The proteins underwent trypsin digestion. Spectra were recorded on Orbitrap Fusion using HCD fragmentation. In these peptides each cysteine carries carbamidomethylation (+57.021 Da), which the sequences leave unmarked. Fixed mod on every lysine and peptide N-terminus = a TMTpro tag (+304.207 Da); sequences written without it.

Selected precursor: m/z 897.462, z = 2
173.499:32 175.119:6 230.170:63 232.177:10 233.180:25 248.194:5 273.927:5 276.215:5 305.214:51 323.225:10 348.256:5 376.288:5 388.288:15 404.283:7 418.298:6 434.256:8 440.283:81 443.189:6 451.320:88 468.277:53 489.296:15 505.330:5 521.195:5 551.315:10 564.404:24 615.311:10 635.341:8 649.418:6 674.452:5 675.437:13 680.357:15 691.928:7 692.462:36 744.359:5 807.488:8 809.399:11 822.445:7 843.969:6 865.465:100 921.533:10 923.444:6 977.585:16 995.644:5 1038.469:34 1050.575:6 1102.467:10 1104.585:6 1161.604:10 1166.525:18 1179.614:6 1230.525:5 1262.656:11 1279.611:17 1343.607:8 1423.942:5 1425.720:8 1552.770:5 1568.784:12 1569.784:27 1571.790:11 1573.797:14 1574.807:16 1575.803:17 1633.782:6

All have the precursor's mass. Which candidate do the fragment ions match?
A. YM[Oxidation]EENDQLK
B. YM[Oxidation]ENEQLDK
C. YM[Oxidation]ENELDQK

A: YM[Oxidation]EENDQLK. Matches (b and y ions) = 13 for A, 8 for B and 8 for C.

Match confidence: 99%
Explained peaks: 451.320: y1; 564.404: y2; 692.462: y3; 807.488: y4; 921.533: y5; 1050.575: y6; 1179.614: y7; 468.277: b1; 615.311: b2; 744.359: b3; 1102.467: b6; 1230.525: b7; 1343.607: b8; 674.452: y3-H2O; 675.437: y3-NH3; 1161.604: y7-H2O; 1262.656: y8-CH4SO; 551.315: b2-CH4SO; 680.357: b3-CH4SO; 809.399: b4-CH4SO; 923.444: b5-CH4SO; 1038.469: b6-CH4SO; 1166.525: b7-CH4SO; 1279.611: b8-CH4SO; 440.283: a1; 865.465: precursor-CH4SO++; 305.214: intact tag